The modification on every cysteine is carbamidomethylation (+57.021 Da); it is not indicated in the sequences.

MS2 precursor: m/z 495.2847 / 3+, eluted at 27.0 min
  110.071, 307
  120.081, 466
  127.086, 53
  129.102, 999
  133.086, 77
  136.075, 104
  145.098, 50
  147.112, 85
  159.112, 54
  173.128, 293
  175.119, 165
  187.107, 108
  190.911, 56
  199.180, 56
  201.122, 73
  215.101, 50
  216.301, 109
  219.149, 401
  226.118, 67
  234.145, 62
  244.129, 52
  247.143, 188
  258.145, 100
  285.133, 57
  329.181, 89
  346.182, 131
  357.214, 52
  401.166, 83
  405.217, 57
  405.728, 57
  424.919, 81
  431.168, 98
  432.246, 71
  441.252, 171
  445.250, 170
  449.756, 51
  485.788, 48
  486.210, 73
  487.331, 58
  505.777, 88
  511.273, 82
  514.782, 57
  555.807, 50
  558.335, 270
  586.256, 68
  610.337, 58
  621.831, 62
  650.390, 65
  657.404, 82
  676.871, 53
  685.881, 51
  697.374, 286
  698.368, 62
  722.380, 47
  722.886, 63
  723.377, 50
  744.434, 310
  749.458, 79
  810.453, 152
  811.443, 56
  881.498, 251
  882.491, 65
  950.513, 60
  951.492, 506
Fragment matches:
175.119 → y1 +R
511.273 → y4 +HQA
610.337 → y5 +V
697.374 → y6 +S
810.453 → y7 +I
405.728 → y7(2+)
881.498 → y8 +A
441.252 → y8(2+)
247.143 → b2 +VF
432.246 → y8-H2O(2+)
219.149 → a2
226.118 → int(VSG-H2O)
244.129 → int(VSG)
258.145 → int(SGL)
329.181 → int(SGLA)
357.214 → int(VSGL)
110.071 → imm(H)
120.081 → imm(F)
Rank 1: VFVSGLAISVHQAR (confidence 99%)
PTMs: none | Formula: C67H110N20O18 | Monoisotopic mass: 1482.8307 Da | Explained intensity: 36% | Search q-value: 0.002 | Protein: Ribosomal protein S4 (H312_00789, A0A059F428) | Location: 118-131 | Taxon: Anncaliia algerae | Observed mass: 1482.832 Da

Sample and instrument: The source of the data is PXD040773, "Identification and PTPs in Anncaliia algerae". The sample is from Anncaliia algerae. Recorded for this sample: material: purified polar tubes from germinated spores; extract: 2.5% SDS extract. Proteolysis was carried out with trypsin. Peptides were fragmented with HCD and the spectra were recorded on Q Exactive HF.